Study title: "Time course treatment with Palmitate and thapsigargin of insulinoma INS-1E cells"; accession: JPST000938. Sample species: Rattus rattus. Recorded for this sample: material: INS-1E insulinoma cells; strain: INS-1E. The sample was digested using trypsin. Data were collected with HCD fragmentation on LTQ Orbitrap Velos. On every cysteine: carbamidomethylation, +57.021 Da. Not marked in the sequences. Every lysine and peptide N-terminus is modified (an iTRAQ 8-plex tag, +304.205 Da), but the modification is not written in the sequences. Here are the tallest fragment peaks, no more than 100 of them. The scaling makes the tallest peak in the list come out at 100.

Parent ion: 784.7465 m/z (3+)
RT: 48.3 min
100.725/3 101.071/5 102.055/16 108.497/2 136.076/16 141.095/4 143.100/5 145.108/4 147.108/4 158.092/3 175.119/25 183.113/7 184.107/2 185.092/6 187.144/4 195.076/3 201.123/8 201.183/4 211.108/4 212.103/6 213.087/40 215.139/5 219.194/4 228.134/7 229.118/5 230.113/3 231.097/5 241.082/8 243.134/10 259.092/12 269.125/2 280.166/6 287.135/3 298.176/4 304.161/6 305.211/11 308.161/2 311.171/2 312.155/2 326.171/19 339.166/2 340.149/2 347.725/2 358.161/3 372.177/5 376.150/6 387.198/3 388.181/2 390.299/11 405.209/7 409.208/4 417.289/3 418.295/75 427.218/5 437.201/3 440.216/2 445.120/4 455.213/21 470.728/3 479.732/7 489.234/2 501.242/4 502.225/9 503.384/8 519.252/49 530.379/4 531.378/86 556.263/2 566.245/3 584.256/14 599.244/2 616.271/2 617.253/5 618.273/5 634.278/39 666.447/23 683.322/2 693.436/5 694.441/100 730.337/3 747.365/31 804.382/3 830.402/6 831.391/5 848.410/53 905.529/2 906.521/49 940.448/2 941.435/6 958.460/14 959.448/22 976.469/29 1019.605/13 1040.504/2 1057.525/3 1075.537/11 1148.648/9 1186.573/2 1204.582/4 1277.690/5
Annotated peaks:
| m/z | ion |
|---|---|
| 175.12 | y1 |
| 304.16 | y2 |
| 405.21 | y3 |
| 519.25 | y4 |
| 634.28 | y5 |
| 747.37 | y6 |
| 848.41 | y7 |
| 976.47 | y8 |
| 1075.54 | y9 |
| 1204.58 | y10 |
| 418.30 | b1 |
| 531.38 | b2 |
| 694.44 | b3 |
| 906.52 | b5 |
| 1019.61 | b6 |
| 1148.65 | b7 |
| 1277.69 | b8 |
| 158.09 | y1-NH3 |
| 287.14 | y2-NH3 |
| 387.20 | y3-H2O |
| 388.18 | y3-NH3 |
| 501.24 | y4-H2O |
| 502.23 | y4-NH3 |
| 616.27 | y5-H2O |
| 617.25 | y5-NH3 |
| 730.34 | y6-NH3 |
| 830.40 | y7-H2O |
| 831.39 | y7-NH3 |
| 958.46 | y8-H2O |
| 959.45 | y8-NH3 |
| 479.73 | y8-H2O 2+ |
| 1057.53 | y9-H2O |
| 1186.57 | y10-H2O |
| 390.30 | a1 |
| 503.38 | a2 |
| 666.45 | a3 |
| 185.09 | internal PD-CO |
| 187.14 | internal TL-CO |
| 201.12 | internal DL-CO |
| 212.10 | internal QT-H2O |
| 213.09 | internal PD |
| 215.14 | internal TL |
| 228.13 | internal VQ |
| 229.12 | internal DL |
| 230.11 | internal QT |
| 231.10 | internal TE |
| 241.08 | internal EE-H2O |
| 243.13 | internal LE |
| 259.09 | internal EE |
| 326.17 | internal PDL |
| 340.15 | internal DLE-H2O |
| 358.16 | internal DLE |
| 372.18 | internal LEE |
| 376.15 | internal YPD |
| 455.21 | internal PDLE |
| 489.23 | internal LYPD |
| 584.26 | internal PDLEE |
| 683.32 | internal PDLEEV |
| 101.07 | immonium Q |
| 102.06 | immonium E |
| 136.08 | immonium Y |
| 305.21 | cleaved tag |
Sequences that fit:
  ILYPDLEEVQTLDNTER (very high, 99%)
Molecular formula: C96[13C]7H166N25[15N]O36; Bond coverage: 15 of 16; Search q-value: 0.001; Protein match: Deoxyuridine 5'-triphosphate nucleotidohydrolase (Dut, P70583); Position in protein: 178-194; Stretches of unproven order: P4-D5